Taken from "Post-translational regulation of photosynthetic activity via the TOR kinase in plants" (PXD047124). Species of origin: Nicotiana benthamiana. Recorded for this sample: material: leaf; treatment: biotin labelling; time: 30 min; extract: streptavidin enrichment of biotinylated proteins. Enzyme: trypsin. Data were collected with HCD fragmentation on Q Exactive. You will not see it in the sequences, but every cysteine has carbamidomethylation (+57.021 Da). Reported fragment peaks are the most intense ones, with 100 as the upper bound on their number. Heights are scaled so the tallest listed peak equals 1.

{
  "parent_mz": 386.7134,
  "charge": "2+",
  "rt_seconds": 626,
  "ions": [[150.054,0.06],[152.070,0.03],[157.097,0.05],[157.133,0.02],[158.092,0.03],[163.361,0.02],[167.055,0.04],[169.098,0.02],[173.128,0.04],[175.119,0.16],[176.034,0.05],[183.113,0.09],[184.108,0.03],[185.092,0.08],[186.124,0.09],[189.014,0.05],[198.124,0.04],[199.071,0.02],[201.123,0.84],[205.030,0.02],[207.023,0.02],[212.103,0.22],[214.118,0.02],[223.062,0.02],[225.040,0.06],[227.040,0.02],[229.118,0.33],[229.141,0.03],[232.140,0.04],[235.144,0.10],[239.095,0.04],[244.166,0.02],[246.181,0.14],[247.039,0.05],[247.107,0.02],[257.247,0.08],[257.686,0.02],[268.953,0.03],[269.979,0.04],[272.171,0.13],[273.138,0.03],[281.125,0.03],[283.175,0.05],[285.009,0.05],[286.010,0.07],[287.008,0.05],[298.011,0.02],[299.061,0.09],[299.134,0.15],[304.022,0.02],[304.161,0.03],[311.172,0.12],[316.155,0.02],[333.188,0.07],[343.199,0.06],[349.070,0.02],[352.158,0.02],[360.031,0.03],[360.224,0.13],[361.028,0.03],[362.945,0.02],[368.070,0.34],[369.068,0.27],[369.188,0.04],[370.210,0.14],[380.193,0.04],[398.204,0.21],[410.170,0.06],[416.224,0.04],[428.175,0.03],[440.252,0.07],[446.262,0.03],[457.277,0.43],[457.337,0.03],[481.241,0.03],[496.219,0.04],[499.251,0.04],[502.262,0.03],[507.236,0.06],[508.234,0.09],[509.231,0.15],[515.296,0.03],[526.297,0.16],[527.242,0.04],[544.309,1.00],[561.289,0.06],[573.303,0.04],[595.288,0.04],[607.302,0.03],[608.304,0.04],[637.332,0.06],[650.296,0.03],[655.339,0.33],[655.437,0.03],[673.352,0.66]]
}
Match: VESPNVK, 99%
Elemental formula: C33H57N9O12
Calculated mass: 771.4127 Da
Precursor error: -0.5 ppm
Cleavages seen: 5 of 6
Observed mass: 771.412 Da
Assigned peaks:
y2: 246.181
y3: 360.224
y4: 457.277
y4++: 229.141
y5: 544.309
y6: 673.352
b2: 229.118
b5: 527.242
y3-NH3: 343.199
y4-NH3: 440.252
y5-H2O: 526.297
y6-H2O: 655.339
b5-H2O: 509.231
b6-H2O: 608.304
a2: 201.123
a5: 499.251
SP-CO internal: 157.097
PN-CO internal: 184.108
SP internal: 185.092
NV-CO internal: 186.124
PN internal: 212.103
NV internal: 214.118
SPN-H2O internal: 281.125
SPN internal: 299.134
PNV internal: 311.172
SPNV internal: 398.204
ESPN internal: 428.175